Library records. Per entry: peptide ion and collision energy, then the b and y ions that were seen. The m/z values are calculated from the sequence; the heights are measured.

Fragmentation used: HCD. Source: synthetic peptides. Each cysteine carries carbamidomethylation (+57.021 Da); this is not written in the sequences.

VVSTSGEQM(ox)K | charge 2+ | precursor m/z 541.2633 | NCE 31
  147.113 ... 22 (y1)
  199.144 ... 671 (b2)
  286.176 ... 67 (b3)
  294.148 ... 95 (y2)
  304.639 ... 3 (y5^2)
  348.155 ... 11 (y6^2)
  387.224 ... 3 (b4)
  398.679 ... 32 (y7^2)
  422.207 ... 51 (y3)
  442.195 ... 20 (y8^2)
  474.256 ... 2 (b5)
  491.729 ... 3 (y9^2)
  551.249 ... 29 (y4)
  608.271 ... 163 (y5)
  660.320 ... 3 (b7)
  695.303 ... 264 (y6)
  796.351 ... 167 (y7)
  883.383 ... 999 (y8)
  982.451 ... 67 (y9)

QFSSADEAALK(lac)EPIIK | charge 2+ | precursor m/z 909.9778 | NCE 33
  147.113 ... 203 (y1)
  260.197 ... 235 (y2)
  276.134 ... 200 (b2)
  363.166 ... 120 (b3)
  373.281 ... 30 (y3)
  450.198 ... 27 (b4)
  470.334 ... 999 (y4)
  599.376 ... 203 (y5)
  636.262 ... 28 (b6)
  799.492 ... 250 (y6)
  912.576 ... 253 (y7)
  983.614 ... 333 (y8)
  1020.463 ... 35 (b10)
  1054.651 ... 276 (y9)
  1183.693 ... 169 (y10)
  1298.720 ... 262 (y11)
  1369.757 ... 132 (y12)
  1456.789 ... 115 (y13)
  1543.821 ... 218 (y14)

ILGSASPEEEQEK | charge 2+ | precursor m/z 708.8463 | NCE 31
  147.113 ... 91 (y1)
  227.175 ... 575 (b2)
  276.155 ... 28 (y2)
  284.197 ... 199 (b3)
  371.229 ... 65 (b4)
  404.214 ... 179 (y3)
  442.266 ... 50 (b5)
  444.701 ... 124 (y7^2)
  488.217 ... 31 (y8^2)
  529.298 ... 38 (b6)
  533.257 ... 120 (y4)
  567.251 ... 21 (y10^2)
  595.762 ... 5 (y11^2)
  652.304 ... 30 (y12^2)
  662.299 ... 139 (y5)
  791.342 ... 48 (y6)
  888.395 ... 978 (y7)
  975.427 ... 519 (y8)
  1046.464 ... 253 (y9)
  1133.496 ... 112 (y10)
  1190.517 ... 999 (y11)
  1303.601 ... 96 (y12)

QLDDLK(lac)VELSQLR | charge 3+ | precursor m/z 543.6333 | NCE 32
  175.119 ... 267 (y1)
  208.634 ... 5 (y3^2)
  242.150 ... 89 (b2)
  252.150 ... 43 (y4^2)
  288.203 ... 151 (y2)
  308.692 ... 16 (y5^2)
  357.177 ... 86 (b3)
  373.214 ... 25 (y6^2)
  393.206 ... 99 (b6^2)
  416.262 ... 146 (y3)
  422.748 ... 13 (y7^2)
  442.740 ... 32 (b7^2)
  472.204 ... 242 (b4)
  503.294 ... 885 (y4)
  522.806 ... 29 (y8^2)
  585.288 ... 387 (b5)
  607.319 ... 8 (b10^2)
  616.378 ... 838 (y5)
  671.348 ... 1 (b11^2)
  745.420 ... 999 (y6)
  785.404 ... 203 (b6)
  844.489 ... 658 (y7)
  884.472 ... 40 (b7)
  1013.515 ... 37 (b8)
  1044.605 ... 7 (y8)

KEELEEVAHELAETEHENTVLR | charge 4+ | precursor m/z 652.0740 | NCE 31
  194.097 ... 14 (b3^2)
  258.145 ... 100 (b2)
  288.203 ... 83 (y2)
  315.161 ... 39 (b5^2)
  366.206 ... 999 (y6^2)
  387.187 ... 204 (b3)
  387.271 ... 33 (y3)
  434.735 ... 163 (y7^2)
  460.233 ... 35 (b12^3)
  488.319 ... 22 (y4)
  500.271 ... 433 (b4)
  503.247 ... 39 (b13^3)
  533.264 ... 130 (b9^2)
  549.781 ... 20 (y9^2)
  559.945 ... 120 (y14^3)
  597.786 ... 130 (b10^2)
  614.302 ... 28 (y10^2)
  616.646 ... 116 (y16^3)
  625.630 ... 72 (b16^3)
  649.820 ... 250 (y11^2)
  654.328 ... 104 (b11^2)
  659.661 ... 33 (y17^3)
  689.846 ... 67 (b12^2)
  702.675 ... 15 (y18^3)
  706.362 ... 262 (y12^2)
  731.405 ... 508 (y6)
  740.341 ... 53 (b19^3)
  754.367 ... 41 (b13^2)
  758.357 ... 95 (b6)
  770.884 ... 282 (y13^2)
  783.384 ... 157 (y20^3)
  804.891 ... 53 (b14^2)
  826.398 ... 269 (y21^3)
  839.413 ... 248 (y14^2)
  857.425 ... 44 (b7)
  868.464 ... 180 (y7)
  874.932 ... 91 (y15^2)
  924.466 ... 12 (y16^2)
  928.462 ... 71 (b8)
  997.506 ... 25 (y8)
  1059.485 ... 21 (b18^2)
  1098.554 ... 26 (y9)
  1194.564 ... 23 (b10)
  1378.685 ... 70 (b12)
  1411.718 ... 22 (y12)

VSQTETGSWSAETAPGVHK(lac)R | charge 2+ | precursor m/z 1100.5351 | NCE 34
  175.119 ... 134 (y1)
  375.235 ... 113 (y2)
  416.214 ... 66 (b4)
  512.294 ... 300 (y3)
  668.384 ... 119 (y5)
  765.437 ... 999 (y6)
  836.474 ... 295 (y7)
  937.521 ... 377 (y8)
  1066.564 ... 243 (y9)
  1137.601 ... 348 (y10)
  1224.633 ... 652 (y11)
  1410.712 ... 389 (y12)
  1497.745 ... 216 (y13)
  1554.766 ... 361 (y14)
  1655.814 ... 280 (y15)
  1784.856 ... 84 (y16)
  1885.904 ... 51 (y17)